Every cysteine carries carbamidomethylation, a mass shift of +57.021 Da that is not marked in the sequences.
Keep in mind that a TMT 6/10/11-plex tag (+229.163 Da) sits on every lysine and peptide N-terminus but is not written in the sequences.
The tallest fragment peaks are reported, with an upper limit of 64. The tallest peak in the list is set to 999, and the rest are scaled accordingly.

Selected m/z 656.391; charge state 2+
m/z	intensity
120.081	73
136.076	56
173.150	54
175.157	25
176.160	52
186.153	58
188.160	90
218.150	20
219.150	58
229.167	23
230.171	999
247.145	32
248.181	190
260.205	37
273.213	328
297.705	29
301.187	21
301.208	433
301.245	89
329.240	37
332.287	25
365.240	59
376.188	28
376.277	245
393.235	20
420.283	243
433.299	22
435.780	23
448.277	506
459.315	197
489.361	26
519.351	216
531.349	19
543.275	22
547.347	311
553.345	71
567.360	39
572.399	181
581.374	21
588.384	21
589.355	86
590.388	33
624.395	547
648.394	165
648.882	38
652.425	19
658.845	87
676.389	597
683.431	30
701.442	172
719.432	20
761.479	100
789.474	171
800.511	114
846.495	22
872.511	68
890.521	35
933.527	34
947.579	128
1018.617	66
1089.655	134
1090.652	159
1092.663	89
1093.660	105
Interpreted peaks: y1 = 376.277; b1 = 301.208; b2 = 448.277; b3 = 547.347; b4 = 676.389; b5 = 789.474; y2-CH4SO = 459.315; y3-CH4SO = 572.399; y4-CH4SO = 701.442; y5-CH4SO = 800.511; y5-H2O = 846.495; y6-CH4SO = 947.579; b6-CH4SO = 872.511; a1 = 273.213; a2 = 420.283; a3 = 519.351; a4 = 648.394; a5 = 761.479; parent-CH4SO^2+ = 624.395; int(FVE) = 376.188; imm F = 120.081; cleaved tag = 230.171
Leading candidate: AFVELM(+15.99)K (0.99)
Mods: oxidation on M6
Elemental formula: C55[13C]8H104N10[15N]2O15S
Theoretical neutral mass: 1310.7674 Da
Bond coverage: 6 of 6
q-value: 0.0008
Precursor neutral mass: 1310.767 Da
Residues the ladder does not order: none

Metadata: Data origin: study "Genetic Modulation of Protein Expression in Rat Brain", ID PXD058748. The sample was obtained from Rattus norvegicus. Sample conditions: material: whole brain. Protein digestion was performed with trypsin. Acquired on Orbitrap Fusion with HCD.